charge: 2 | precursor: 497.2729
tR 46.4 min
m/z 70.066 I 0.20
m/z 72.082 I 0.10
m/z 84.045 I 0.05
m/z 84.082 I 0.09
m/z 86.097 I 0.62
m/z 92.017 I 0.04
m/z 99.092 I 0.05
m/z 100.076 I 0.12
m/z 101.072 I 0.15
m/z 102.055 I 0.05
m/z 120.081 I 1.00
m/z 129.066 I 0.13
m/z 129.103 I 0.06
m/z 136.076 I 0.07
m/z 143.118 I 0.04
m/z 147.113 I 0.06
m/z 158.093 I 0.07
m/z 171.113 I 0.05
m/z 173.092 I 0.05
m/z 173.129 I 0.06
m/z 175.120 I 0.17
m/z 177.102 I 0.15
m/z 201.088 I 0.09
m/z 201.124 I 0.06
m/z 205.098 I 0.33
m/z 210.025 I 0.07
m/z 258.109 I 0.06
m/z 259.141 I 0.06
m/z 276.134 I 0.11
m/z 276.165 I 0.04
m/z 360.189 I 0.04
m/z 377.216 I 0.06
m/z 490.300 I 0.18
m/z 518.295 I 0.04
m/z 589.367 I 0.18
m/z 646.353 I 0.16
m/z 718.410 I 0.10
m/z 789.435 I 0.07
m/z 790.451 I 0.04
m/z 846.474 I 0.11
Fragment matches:
* 175.120 = y1
* 276.165 = y2
* 377.216 = y3
* 490.300 = y4
* 589.367 = y5
* 718.410 = y6
* 789.435 = y7
* 846.474 = y8
* 205.098 = b2
* 276.134 = b3
* 158.093 = y1-17
* 259.141 = y2-17
* 360.189 = y3-17
* 177.102 = a2
* 101.072 = int. GA-28
* 129.066 = int. GA
* 173.092 = int. AE-28
* 201.088 = int. AE
* 258.109 = int. GAE
* 72.082 = immonium V
* 84.045 = immonium E-18
* 86.097 = immonium L/I
* 102.055 = immonium E
* 120.081 = immonium F
Sequence: FGAEVITTR, probability 99%
Calculated mass: 992.5291 Da; Mass error: +2.2 ppm; Cleavages seen: 8 of 8

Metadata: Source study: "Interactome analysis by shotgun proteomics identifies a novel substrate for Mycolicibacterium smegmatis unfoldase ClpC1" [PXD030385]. The sample was taken from Mycolicibacterium smegmatis MC2 155. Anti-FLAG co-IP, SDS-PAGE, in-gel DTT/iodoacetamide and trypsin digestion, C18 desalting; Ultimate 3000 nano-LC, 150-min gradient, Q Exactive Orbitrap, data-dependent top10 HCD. Enzymatic digestion was performed using trypsin. What were the spectra measured on? Q Exactive.